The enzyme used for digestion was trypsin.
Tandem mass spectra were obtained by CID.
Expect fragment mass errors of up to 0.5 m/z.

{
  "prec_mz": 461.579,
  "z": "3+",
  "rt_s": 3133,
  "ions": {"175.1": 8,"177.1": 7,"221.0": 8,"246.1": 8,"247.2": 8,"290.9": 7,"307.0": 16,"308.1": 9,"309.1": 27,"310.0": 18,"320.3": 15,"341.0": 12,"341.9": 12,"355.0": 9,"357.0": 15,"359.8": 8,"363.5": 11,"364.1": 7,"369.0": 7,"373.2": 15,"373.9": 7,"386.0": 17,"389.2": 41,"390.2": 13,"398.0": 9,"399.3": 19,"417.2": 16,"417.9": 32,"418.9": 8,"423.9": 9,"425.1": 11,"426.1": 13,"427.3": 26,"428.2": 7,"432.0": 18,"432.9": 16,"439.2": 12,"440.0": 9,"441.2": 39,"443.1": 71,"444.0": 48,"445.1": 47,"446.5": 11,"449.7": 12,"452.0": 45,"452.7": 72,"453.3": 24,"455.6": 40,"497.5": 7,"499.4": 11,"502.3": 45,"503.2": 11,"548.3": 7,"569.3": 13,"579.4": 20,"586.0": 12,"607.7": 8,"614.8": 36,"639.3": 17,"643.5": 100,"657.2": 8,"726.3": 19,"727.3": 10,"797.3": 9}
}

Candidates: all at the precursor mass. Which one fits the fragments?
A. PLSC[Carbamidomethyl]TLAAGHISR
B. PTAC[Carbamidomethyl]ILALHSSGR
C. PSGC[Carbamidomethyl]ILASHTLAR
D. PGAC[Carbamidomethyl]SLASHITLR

D. Matches among the b and y ions: 4 for A, 4 for B, 4 for C and 20 for D.

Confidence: 0.99
Annotation:
175.1	y1
320.3	y5(2+) or b7-H2O(2+)
386.0	b4
389.2	y3
390.2	y3 isotope
399.3	y7(2+)
441.2	b9(2+)
497.5	b10(2+)
499.4	y9(2+)
502.3	y4
503.2	y4 isotope
548.3	b11(2+)
579.4	y10(2+)
614.8	y11(2+)
639.3	y5
643.5	y12(2+)
657.2	b7
726.3	y6
727.3	y6 isotope
797.3	y7